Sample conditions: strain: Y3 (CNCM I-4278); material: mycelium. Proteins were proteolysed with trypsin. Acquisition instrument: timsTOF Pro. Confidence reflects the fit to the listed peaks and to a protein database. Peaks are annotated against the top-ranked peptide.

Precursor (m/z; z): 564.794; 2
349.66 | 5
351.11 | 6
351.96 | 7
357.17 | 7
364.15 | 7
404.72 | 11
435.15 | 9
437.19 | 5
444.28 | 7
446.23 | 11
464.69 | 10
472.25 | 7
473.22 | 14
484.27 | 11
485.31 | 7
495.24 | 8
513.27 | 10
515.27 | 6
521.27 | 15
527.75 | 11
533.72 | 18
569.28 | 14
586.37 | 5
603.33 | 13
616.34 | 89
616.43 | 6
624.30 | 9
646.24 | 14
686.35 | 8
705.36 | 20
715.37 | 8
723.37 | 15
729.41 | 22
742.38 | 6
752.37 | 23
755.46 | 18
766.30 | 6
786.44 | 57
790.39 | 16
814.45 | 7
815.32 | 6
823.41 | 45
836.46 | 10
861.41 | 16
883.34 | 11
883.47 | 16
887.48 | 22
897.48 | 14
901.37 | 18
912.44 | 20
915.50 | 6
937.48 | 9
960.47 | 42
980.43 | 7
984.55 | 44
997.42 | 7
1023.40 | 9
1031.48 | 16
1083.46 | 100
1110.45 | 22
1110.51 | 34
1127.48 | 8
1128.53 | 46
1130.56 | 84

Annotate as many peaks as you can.
y4 (446.23), y6 (616.34), y7 (729.41), y8 (786.44), y9 (887.48), y10 (984.55), b6 (513.27), b10 (883.47), y10-NH3(2+) (484.27)

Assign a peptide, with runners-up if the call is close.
{"SGPTGIGIEAAR": "very high"}

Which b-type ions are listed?
b6 and b10.

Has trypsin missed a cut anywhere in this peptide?
No missed sites.

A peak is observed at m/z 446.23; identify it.
The annotation at m/z 446.23 is y4, which stands for the last 4 residues (EAAR), charge 1+.

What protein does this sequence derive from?
NADP-dependent mannitol dehydrogenase (PDIGIT_LOCUS2583, A0A9W4U528), residues 28 to 39.